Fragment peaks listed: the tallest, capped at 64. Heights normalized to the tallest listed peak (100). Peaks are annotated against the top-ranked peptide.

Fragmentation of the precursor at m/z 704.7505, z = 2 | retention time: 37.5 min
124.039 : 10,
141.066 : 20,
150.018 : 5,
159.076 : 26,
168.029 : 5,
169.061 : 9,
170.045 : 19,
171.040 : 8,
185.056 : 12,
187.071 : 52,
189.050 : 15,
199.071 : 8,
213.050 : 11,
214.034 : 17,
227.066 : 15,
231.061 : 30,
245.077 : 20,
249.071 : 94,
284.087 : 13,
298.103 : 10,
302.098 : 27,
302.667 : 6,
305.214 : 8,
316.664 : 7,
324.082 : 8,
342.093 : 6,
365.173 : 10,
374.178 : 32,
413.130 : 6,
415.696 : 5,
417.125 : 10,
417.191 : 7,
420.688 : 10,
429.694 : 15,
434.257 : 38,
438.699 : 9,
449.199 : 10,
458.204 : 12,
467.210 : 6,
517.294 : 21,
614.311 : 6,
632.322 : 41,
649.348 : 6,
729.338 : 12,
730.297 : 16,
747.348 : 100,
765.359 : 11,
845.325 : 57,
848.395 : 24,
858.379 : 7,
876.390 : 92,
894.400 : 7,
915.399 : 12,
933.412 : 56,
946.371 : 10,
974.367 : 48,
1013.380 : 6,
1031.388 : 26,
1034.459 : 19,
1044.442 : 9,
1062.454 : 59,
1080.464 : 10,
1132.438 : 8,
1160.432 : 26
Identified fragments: 249.07 (y2 +DD), 434.26 (b1 +[TMTpro]-E), 730.30 (b3 +T[Phospho]D), 845.33 (b4 +D), 974.37 (b5 +E), 1031.39 (b6 +G), 1160.43 (b7 +E), 231.06 (y2-18), 417.13 (y4-18), 517.29 (b2-98), 632.32 (b3-98), 747.35 (b4-98), 876.39 (b5-98), 933.41 (b6-98), 1013.38 (b6-18), 1062.45 (b7-98), 946.37 (a5), 1132.44 (a7), 159.08 (internal-EG-28), 169.06 (internal-EG-18), 187.07 (internal-EG), 227.07 (internal-DE-18), 245.08 (internal-DE), 284.09 (internal-DEG-18), 302.10 (internal-DEG), 305.21 (tag ion)
Putative peptide: [TMTpro]-ET[Phospho]DDEGEDD
Match probability: 0.99
Molecular formula: C45[13C]7H79N10[15N]2O31P; Monoisotopic mass: 1407.4887 Da; Precursor error: -1.6 ppm; Matched intensity: 69%; Order not shown by the fragments: T2-D3

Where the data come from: Sample origin: Homo sapiens. Sample conditions: run type: fraction series; extract: Fe-NTA phosphopeptide enrichment; fraction: 1. Proteolysis: trypsin. The spectra come from Orbitrap Ascend, and fragmentation was by HCD.